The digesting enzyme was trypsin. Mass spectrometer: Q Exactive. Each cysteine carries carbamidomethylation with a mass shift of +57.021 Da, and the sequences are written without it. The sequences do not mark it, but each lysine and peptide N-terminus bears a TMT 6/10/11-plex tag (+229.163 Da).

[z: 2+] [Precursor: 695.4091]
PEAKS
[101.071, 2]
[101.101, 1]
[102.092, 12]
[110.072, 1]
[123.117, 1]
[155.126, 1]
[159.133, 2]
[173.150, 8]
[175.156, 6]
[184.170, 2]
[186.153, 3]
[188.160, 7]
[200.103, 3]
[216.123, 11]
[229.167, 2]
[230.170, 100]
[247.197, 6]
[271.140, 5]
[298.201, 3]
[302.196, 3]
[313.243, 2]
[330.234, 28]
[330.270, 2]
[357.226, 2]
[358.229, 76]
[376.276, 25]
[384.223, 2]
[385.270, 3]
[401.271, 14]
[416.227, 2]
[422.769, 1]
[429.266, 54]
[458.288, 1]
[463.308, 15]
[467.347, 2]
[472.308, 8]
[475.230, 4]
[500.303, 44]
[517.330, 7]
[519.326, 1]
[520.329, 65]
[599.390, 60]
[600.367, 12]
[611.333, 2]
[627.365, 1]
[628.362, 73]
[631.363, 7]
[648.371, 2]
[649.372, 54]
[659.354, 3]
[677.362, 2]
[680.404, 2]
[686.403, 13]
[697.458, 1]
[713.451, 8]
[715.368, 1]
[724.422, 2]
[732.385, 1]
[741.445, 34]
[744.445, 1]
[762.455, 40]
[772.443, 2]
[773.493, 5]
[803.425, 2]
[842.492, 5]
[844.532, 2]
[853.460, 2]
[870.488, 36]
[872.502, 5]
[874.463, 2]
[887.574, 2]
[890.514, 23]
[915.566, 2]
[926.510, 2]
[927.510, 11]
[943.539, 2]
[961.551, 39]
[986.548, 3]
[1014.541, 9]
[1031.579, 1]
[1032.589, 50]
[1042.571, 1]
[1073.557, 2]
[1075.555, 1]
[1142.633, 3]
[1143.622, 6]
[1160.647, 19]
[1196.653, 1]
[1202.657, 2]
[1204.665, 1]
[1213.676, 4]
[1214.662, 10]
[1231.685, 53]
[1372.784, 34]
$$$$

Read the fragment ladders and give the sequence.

The neutral mass of the precursor (m/z 695.4091, 2+) is 1388.804 Da.

Here is the y series, read from the C-terminus and starting from water plus a proton (19.018):
y1 376.276: +357.258 = K(+229.16)
y2 463.308: +87.032 = S
y3 520.329: +57.021 = G
y4 649.372: +129.043 = E
y5 762.455: +113.083 = L/I
y6 890.514: +128.059 = Q
y7 961.551: +71.037 = A
y8 1032.589: +71.038 = A
Going from the last y ion to the whole peptide (MH+): 357.22 = Q with the terminal +229.16

Start at 1.007 (a proton) and follow the b series from the N-terminus:
b1 358.229: +357.222 = Q with the terminal +229.16
b2 429.266: +71.037 = A
b3 500.303: +71.037 = A
b4 628.362: +128.059 = Q
b5 741.445: +113.083 = L/I
b6 870.488: +129.043 = E
b7 927.510: +57.022 = G
b8 1014.541: +87.031 = S
From the final b ion to the whole peptide (MH+ minus water): 357.26 = K(+229.16)

Spectrum assigned to QAAQIEGSK (calc. 1388.803 Da). The ladders do not distinguish L from I.

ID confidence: almost certain, 99%
Explained peaks: 376.276 (y1), 463.308 (y2), 520.329 (y3), 649.372 (y4), 762.455 (y5), 890.514 (y6), 961.551 (y7), 1032.589 (y8), 358.229 (b1), 429.266 (b2), 500.303 (b3), 628.362 (b4), 741.445 (b5), 870.488 (b6), 927.510 (b7), 1014.541 (b8), 631.363 (y4-H2O), 744.445 (y5-H2O), 872.502 (y6-H2O), 943.539 (y7-H2O), 611.333 (b4-NH3), 724.422 (b5-NH3), 853.460 (b6-NH3), 330.234 (a1), 401.271 (a2), 472.308 (a3), 600.367 (a4), 713.451 (a5), 842.492 (a6), 986.548 (a8), 686.403 (precursor-H2O++), 200.103 (int(AQ)), 271.140 (int(AAQ)), 384.223 (int(AAQI)), 101.071 (immonium Q), 230.170 (intact tag)